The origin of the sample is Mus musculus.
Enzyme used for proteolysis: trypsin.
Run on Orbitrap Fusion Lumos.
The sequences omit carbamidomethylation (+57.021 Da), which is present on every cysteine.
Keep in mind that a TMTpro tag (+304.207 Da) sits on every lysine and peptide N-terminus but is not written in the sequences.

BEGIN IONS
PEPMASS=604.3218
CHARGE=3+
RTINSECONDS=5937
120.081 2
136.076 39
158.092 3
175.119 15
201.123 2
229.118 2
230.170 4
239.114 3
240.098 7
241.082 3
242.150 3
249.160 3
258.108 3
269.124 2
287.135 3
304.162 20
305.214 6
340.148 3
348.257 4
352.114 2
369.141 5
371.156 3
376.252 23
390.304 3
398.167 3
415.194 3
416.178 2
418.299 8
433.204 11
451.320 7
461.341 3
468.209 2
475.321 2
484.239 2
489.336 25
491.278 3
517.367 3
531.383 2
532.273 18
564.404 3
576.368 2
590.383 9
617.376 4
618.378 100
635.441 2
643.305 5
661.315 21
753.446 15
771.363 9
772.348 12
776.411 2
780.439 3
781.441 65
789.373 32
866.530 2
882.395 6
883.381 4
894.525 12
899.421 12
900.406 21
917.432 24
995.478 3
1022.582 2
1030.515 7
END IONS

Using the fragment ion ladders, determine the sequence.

The precursor is at m/z 604.3218, its charge is 3+, and its neutral mass is 1809.944 Da.

y ladder (C-terminus first), start = water + proton (19.018):
y1 175.119: +156.101 = R
y2 304.162: +129.043 = E
y3 433.204: +129.042 = E
y4 532.273: +99.069 = V
y5 661.315: +129.042 = E
y6 789.373: +128.058 = Q
y7 917.432: +128.059 = Q
y8 1030.515: +113.083 = L/I
From the end of the y ladder to the whole peptide (MH+): 780.44 = a stretch of undetermined residues

Series: b; read from: N-terminus; start: a proton (1.007):
b1 376.252: +375.245 = A with the terminal +304.21
b2 489.336: +113.084 = L/I
b3 618.378: +129.042 = E
b4 781.441: +163.063 = Y
b5 894.525: +113.084 = L/I
b6 1022.582: +128.057 = Q

It matches ALEYLQQEVEER, which is 1809.943 Da by calculation. The ladders do not distinguish L from I.

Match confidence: 99%
Fragment matches:
m/z 618.378: b(3)
m/z 781.441: b(4)
m/z 136.076: immonium Y
m/z 789.373: y(6)
m/z 489.336: b(2)
m/z 917.432: y(7)
m/z 376.252: b(1)
m/z 900.406: y(7)-NH3
m/z 661.315: y(5)
m/z 304.162: y(2)
m/z 532.273: y(4)
m/z 753.446: a(4)
m/z 175.119: y(1)
m/z 899.421: y(7)-H2O
m/z 894.525: b(5)
m/z 772.348: y(6)-NH3
m/z 433.204: y(3)
m/z 771.363: y(6)-H2O
m/z 590.383: a(3)
m/z 240.098: internal QE-H2O
m/z 1030.515: y(8)
m/z 305.214: intact tag
m/z 643.305: y(5)-H2O
m/z 348.257: a(1)
m/z 158.092: y(1)-NH3
m/z 242.150: internal LQ
m/z 287.135: y(2)-NH3
m/z 461.341: a(2)
m/z 415.194: y(3)-H2O
m/z 258.108: internal QE
m/z 866.530: a(5)
m/z 1022.582: b(6)
m/z 229.118: internal EV
m/z 201.123: internal EV-CO
m/z 416.178: y(3)-NH3